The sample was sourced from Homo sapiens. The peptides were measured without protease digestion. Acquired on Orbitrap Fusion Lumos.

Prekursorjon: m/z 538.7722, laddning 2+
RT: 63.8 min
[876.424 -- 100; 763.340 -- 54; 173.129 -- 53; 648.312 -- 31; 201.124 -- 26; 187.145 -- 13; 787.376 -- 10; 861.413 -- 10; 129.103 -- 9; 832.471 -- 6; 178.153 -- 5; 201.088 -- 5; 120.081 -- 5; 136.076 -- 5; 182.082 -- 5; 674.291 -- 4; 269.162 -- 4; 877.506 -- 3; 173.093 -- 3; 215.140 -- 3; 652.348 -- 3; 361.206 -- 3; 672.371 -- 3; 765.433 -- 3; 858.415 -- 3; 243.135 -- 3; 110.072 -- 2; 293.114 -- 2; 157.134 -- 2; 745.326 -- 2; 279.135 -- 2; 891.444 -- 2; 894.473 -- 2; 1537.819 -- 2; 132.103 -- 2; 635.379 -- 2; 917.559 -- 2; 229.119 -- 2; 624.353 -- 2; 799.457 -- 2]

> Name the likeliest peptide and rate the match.
SLLDSRWEA (prob. 0.99)

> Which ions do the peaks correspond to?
{"a2": 173.129, "y2-18": 201.088, "b2": 201.124, "internal LD": 229.119, "y5": 648.312, "b6": 672.371, "y6-18": 745.326, "y6": 763.340, "y7-18": 858.415, "y7": 876.424}